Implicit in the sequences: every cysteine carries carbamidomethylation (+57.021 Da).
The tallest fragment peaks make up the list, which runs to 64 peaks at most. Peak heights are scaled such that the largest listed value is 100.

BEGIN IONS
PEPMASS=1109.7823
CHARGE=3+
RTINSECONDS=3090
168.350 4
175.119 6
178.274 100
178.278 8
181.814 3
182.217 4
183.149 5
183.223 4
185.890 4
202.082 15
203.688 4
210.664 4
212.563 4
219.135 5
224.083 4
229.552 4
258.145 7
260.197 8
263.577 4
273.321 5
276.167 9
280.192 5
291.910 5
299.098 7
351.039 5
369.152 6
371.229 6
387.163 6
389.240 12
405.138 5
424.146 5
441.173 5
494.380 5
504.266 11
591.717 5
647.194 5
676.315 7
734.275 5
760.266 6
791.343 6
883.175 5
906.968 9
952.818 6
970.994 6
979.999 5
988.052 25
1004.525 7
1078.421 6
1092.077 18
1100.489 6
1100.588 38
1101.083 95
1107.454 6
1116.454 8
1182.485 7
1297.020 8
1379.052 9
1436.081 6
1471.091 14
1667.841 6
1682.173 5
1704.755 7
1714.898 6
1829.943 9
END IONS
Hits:
#1 SNNAANYNDDQDDADERDLLGDDDGDDLEK (90%)
PTMs: none
Chemical formula: C130H195N39O64
Calculated monoisotopic mass: 3326.3203 Da
Error: +1.4 ppm
Bonds covered: 10 of 29
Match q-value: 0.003
Protein: DNA replication licensing factor MCM3 (MCM3, P24279)
Position in protein: 50-79
Neutral mass: 3326.325 Da
Termini: one end was not made by the enzyme
Assignments: b2 = 202.082 | y2-H2O = 258.145 | b3-NH3 = 299.098 | b4-H2O = 369.152 | y3-H2O = 371.229 | b4 = 387.163 | y3 = 389.240 | b5-NH3 = 441.173 | y4 = 504.266 | y6 = 676.315 | y7 = 791.343 | y10 = 1078.421 | b20-H2O++ = 1116.454 | y21++ = 1182.485 | y23++ = 1297.020 | y26++ = 1471.091 | y15 = 1704.755

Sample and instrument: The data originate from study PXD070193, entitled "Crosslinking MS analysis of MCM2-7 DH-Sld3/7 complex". The sample comes from Saccharomyces cerevisiae. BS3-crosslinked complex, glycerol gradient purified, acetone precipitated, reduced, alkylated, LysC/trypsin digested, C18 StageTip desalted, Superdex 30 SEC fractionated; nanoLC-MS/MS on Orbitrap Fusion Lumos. Conditions of this sample: run type: fraction series; material: purified MCM2-7 double hexamer-Sld3/Sld7 protein complex; treatment: BS3 crosslinking; dose: 5 mM BS3; extract: tryptic peptides, size exclusion enriched crosslinked peptides; fraction: SEC fraction 9. Enzyme used for proteolysis: trypsin. MS instrument: Orbitrap Fusion Lumos.